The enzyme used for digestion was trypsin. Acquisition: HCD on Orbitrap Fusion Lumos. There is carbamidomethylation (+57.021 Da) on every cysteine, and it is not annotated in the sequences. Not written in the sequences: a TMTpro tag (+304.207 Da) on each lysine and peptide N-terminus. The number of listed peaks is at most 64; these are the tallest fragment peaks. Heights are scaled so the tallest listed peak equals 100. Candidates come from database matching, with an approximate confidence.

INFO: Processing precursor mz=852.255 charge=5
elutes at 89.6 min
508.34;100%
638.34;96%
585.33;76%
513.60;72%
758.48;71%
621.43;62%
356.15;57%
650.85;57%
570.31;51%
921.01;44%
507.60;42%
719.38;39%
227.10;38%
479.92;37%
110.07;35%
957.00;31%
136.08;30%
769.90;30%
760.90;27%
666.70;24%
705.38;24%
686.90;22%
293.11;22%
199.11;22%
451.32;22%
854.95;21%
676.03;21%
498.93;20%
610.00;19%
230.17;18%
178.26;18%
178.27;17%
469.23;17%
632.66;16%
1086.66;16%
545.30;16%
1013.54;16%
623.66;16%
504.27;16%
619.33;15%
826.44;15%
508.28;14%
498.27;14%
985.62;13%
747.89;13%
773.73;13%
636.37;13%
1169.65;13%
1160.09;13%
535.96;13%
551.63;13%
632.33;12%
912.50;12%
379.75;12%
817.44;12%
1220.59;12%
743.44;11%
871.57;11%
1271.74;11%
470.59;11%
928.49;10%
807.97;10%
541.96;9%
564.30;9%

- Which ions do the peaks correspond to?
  [(110.07, "Imm-H"), (136.08, "Imm-Y"), (199.11, "internal PE-CO"), (227.10, "internal PE"), (293.11, "internal YE"), (356.15, "internal PEE"), (379.75, "y4++"), (451.32, "y1+"), (469.23, "internal PEEL"), (479.92, "b7+++"), (508.34, "y2+"), (513.60, "b8+++"), (570.31, "b10+++"), (585.33, "b5++"), (619.33, "b11+++"), (621.43, "y3+"), (636.37, "y9++"), (638.34, "b12+++"), (650.85, "b6++"), (676.03, "b13+++"), (686.90, "y10++"), (719.38, "b7++"), (743.44, "y11++"), (758.48, "y4+"), (760.90, "b8-H2O++"), (769.90, "b8++"), (807.97, "y12++"), (817.44, "b9-H2O++"), (826.44, "b9++"), (854.95, "b10++"), (871.57, "y5+"), (912.50, "y14-NH3++"), (921.01, "y14++"), (928.49, "b11++"), (957.00, "b12++"), (985.62, "y6+"), (1013.54, "b13++"), (1086.66, "y7+"), (1169.65, "b5+"), (1271.74, "y9+")]

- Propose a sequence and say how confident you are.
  {"KMGEDMHTIGFGIYEVPEELTGQTNIHLGK": "99%"}

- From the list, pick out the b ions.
  b5, b6, b7, b8, b9, b10, b11, b12 and b13.

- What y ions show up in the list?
  y1, y2, y3, y4, y5, y6, y7, y9, y10, y11, y12 and y14.

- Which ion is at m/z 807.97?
  The m/z 807.97 peak is y12++, meaning the last 12 residues (ELTGQTNIHLGK), charge 2+.